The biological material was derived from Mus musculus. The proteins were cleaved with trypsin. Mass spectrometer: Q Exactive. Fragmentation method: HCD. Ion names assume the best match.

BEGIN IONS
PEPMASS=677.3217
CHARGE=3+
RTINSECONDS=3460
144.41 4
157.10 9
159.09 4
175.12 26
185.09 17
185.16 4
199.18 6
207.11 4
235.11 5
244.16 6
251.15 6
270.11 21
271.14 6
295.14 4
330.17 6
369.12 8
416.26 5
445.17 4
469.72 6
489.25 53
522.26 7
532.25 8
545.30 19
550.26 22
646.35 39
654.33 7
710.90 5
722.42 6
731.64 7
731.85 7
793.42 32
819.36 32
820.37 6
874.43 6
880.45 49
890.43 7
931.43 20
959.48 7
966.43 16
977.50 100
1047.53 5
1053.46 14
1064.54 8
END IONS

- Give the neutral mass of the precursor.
  With 1.00728 as the proton mass, (m/z − 1.00728) × 3 = 2028.943 Da.

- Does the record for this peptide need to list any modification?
  Modified: yes (a diglycine remnant of ubiquitin on K2).

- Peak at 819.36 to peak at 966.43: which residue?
  Taking the difference yields 147.07, in agreement with phenylalanine (F), residue mass 147.07.

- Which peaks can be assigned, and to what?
  int. SP-CO 157.10 | y1 175.12 | int. SP 185.09 | int. FS-CO 207.11 | int. FS 235.11 | int. PGD 270.11 | b2 330.17 | y3 416.26 | y8++ 489.25 | a4 522.26 | b4-H2O 532.25 | y4 545.30 | b4 550.26 | y5 646.35 | y13-H2O++ 731.85 | y6 793.42 | b7 819.36 | y7 880.45 | y8-H2O 959.48 | b8 966.43 | y8 977.50 | b9 1053.46 | y9 1064.54

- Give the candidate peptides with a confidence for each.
  SK(+114.04)GYPGDFSPSFTELQR, 0.90

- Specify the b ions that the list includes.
  b2, b4, b7, b8 and b9.

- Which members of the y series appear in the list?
  y1, y3, y4, y5, y6, y7, y8 and y9.

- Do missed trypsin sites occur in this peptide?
  The peptide contains none.

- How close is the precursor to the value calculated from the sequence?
  We calculate m/z 677.3253, so the error is -5.3 ppm.